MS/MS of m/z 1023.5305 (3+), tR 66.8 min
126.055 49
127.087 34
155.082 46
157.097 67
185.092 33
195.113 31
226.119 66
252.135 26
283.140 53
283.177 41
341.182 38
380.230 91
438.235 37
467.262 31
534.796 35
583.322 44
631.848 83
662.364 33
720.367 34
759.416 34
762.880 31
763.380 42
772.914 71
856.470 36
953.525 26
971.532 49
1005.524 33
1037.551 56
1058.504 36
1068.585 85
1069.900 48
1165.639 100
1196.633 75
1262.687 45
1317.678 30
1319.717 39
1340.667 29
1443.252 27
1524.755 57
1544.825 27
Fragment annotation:
127.087	PG-CO internal
155.082	PG internal
157.097	a2
185.092	b2
195.113	y2-H2O
226.119	PQ internal
252.135	PPG internal
283.140	PQG internal
283.177	PGK internal
380.230	PPGK internal
467.262	b5
534.796	y11++
583.322	y12++
631.848	y13++
762.880	b16++
763.380	b16++ isotope
772.914	y16++
971.532	y10
1068.585	y11
1165.639	y12
1262.687	y13
1319.717	y14
1524.755	b16
1544.825	y16
Peptide matches: {"SPPGKPQGPPPQGGNQPQGPPPPPGKPQGPPP": 0.90}
Modifications: none; Molecular formula: C138H210N40O40; Intensity explained: 66%; Bond coverage: 8 of 31; Order not fixed by the main ion series: S1-P2, P3-K5, P6-Q16, P17-Q18, P23-P32

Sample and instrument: The biological material was derived from Homo sapiens. Sample details: material: stimulated saliva; extract: LysC and trypsin digest; method: nano-LC C18 reversed phase, Q Exactive HF, top12 DDA HCD. Fragmentation type: HCD.